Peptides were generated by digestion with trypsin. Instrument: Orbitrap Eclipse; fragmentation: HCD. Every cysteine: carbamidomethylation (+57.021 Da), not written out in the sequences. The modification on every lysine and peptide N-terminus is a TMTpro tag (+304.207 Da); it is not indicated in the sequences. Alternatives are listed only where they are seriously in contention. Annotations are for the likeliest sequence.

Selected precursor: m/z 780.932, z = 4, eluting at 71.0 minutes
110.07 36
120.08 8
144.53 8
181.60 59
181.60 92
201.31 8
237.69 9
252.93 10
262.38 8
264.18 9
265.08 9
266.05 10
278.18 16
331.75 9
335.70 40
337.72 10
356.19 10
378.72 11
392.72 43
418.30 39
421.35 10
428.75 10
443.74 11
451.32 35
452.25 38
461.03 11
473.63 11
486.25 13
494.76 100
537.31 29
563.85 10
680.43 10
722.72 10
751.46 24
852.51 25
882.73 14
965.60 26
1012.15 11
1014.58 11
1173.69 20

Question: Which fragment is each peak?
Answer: y1+ +K = 451.32; y3+ +TQ = 680.43; y4+ +A = 751.46; y5+ +T = 852.51; y6+ +I = 965.60; y8+ +HA = 1173.69; b1+ +I = 418.30; b2++ +H = 278.18; b3++ +D = 335.70; b4++ +N = 392.72; b6++ +FG = 494.76; b6-NH3++ = 486.25; imm. H = 110.07; imm. F = 120.08

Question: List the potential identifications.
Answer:
#1 IHDNFGIVEGLM(+15.99)TTVHAITATQK, 0.99

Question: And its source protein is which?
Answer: Glyceraldehyde-3-phosphate dehydrogenase (Gapdh, P16858), residues 162 to 184; the same sequence is also encoded elsewhere (other genes: 2).

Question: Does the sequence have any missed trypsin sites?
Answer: No missed sites.